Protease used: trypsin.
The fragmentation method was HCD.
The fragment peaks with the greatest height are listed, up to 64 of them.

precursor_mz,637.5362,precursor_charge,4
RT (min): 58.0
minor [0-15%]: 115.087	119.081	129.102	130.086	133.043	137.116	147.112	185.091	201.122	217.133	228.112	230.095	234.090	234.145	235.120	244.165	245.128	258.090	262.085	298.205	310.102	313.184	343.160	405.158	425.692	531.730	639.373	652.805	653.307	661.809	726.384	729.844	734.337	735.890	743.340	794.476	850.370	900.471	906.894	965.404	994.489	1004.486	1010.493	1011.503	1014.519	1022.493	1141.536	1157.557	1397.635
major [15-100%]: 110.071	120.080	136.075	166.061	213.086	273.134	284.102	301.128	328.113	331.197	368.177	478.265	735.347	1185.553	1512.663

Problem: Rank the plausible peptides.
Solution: YHPFLYDRETYPDDPC[+57.0215]FPSK (confidence 99%)

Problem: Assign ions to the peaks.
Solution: imm H 110.071, imm F 120.080, y1-H2O 129.102, y1-NH3 130.086, imm C(cam) 133.043, imm Y 136.075, y1 147.112, internal PS 185.091, internal PD 213.086, internal PF-CO 217.133, internal PC[+57.0215]-CO 230.095, y2 234.145, internal HP 235.120, internal PF 245.128, internal PC[+57.0215] 258.090, b2 301.128, y3-H2O 313.184, internal PDD 328.113, y3 331.197, y6++ 368.177, internal PC[+57.0215]F 405.158, y7++ 425.692, y4 478.265, y9++ 531.730, b10-H2O++ 652.805, b10-H2O++ isotope 653.307, b10++ 661.809, b11-H2O++ 734.337, y6 735.347, b11++ 743.340, y7 850.370, b14++ 906.894, y8 965.404

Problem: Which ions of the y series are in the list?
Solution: y1, y2, y3, y4, y6, y7, y8 and y9.

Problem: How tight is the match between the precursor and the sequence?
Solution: The m/z calculates to 637.5376, so the error is -2.2 ppm.

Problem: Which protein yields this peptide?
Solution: Structural maintenance of chromosomes flexible hinge domain-containing protein 1 (SMCHD1, A6NHR9), residues 429 to 448.

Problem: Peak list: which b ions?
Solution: b2, b10, b11 and b14.